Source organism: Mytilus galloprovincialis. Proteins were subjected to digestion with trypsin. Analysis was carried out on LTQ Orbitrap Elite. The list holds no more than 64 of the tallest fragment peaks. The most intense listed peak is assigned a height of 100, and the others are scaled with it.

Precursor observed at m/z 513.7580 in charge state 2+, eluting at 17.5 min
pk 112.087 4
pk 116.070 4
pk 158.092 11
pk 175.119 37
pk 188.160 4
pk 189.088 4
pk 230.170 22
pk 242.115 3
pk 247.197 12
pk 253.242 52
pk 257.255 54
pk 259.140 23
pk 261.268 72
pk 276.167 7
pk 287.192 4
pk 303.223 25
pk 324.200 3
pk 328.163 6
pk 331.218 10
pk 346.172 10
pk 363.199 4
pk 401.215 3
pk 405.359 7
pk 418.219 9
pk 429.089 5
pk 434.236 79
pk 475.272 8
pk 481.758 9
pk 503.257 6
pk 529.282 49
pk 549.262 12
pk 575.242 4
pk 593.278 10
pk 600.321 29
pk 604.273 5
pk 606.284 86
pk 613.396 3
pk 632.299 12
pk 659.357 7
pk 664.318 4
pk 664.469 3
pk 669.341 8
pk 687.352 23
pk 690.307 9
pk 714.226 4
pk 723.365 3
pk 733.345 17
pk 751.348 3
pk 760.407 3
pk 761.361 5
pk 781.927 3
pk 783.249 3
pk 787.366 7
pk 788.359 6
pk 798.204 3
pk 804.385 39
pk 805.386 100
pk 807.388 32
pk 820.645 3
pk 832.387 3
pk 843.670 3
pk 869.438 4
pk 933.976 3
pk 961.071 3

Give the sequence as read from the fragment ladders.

The precursor m/z of 513.7580 at charge 2+ translates to a neutral mass of 1025.501 Da.

The y ladder begins at 19.018 (water plus a proton) and is read from the C-terminus:
y1 175.119: +156.101 = R
y2 276.167: +101.048 = T
y3 363.199: +87.032 = S
y4 434.236: +71.037 = A
y5 549.262: +115.026 = D
Taking the last y ion from MH+ leaves 477.25 = a gap that fits M(+15.99) + T, after taking off the terminal +229.16 (order open)

b series, N-terminal end first, starting from the mass of a proton (1.007):
b1 331.218: +330.211 = T with the terminal +229.16
b3 593.278: +262.060 = a gap that fits D + M(+15.99) (order open)
b4 664.318: +71.040 = A
b5 751.348: +87.030 = S
Going from the last b ion to the whole peptide (MH+ minus water): 257.15 = a gap that fits R + T (order open)

Given the precursor mass, the b ion at 331.218 and the y ion at 549.262 break bonds that are 147.04 apart: M(+15.99)

Result: [TMT6plex]-TM[Oxidation]DASTR, 1025.501 Da (calculated).

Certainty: almost certain, 99%
Annotated peaks: 175.119: y1 +R | 276.167: y2 +T | 363.199: y3 +S | 434.236: y4 +A | 549.262: y5 +D | 331.218: b1 +[TMT6plex]-T | 593.278: b3 +M[Oxidation]D | 664.318: b4 +A | 751.348: b5 +S | 158.092: y1-NH3 | 259.140: y2-NH3 | 346.172: y3-NH3 | 632.299: y6-CH4SO | 529.282: b3-CH4SO | 600.321: b4-CH4SO | 687.352: b5-CH4SO | 733.345: b5-H2O | 303.223: a1 | 481.758: p-CH4SO^2 | 112.087: imm R-NH3 | 230.170: intact tag